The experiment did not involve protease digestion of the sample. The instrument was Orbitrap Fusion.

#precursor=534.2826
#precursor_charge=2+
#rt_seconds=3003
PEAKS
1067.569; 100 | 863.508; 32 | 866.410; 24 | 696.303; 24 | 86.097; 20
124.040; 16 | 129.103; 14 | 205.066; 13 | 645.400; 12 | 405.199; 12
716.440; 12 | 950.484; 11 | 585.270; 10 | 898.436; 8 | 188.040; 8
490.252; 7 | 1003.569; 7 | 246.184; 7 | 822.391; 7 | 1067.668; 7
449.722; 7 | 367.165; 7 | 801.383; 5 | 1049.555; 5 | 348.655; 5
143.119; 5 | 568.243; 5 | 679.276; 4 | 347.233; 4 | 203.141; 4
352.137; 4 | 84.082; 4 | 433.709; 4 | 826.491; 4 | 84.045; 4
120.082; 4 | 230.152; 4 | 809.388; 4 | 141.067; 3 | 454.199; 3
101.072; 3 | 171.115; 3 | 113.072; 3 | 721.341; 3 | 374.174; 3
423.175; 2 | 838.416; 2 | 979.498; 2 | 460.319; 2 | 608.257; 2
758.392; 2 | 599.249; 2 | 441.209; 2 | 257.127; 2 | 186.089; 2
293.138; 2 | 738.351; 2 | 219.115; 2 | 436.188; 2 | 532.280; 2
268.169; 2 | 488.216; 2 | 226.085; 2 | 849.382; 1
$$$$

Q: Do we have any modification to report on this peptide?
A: Yes, list oxidation on M2.

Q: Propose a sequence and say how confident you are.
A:
1. GM[+15.9949]FAGQLTKV: almost certain

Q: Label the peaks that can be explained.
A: 84.05 [Imm-Q-NH3]; 84.08 [Imm-K-NH3]; 86.10 [Imm-L/I]; 101.07 [Imm-Q]; 120.08 [Imm-F]; 141.07 [b2-CH4SO]; 205.07 [b2]; 246.18 [y2]; 257.13 [internal AGQ]; 347.23 [y3]; 352.14 [b3]; 423.18 [b4]; 460.32 [y4]; 608.26 [b6]; 645.40 [y6]; 716.44 [y7]; 721.34 [b7]; 758.39 [b8-CH4SO]; 822.39 [b8]; 863.51 [y8]; 950.48 [b9]; 1067.57 [parent]
Likely co-fragmented peptide: GLPPGDSNQLA, 2+, precursor 534.77. Ions: 171.12 [b2]; 203.14 [y2]; 268.17 [b3]; 532.28 [y5]; 738.35 [b8]; 801.38 [y8]; 866.41 [b9]; 898.44 [y9]; 979.50 [b10]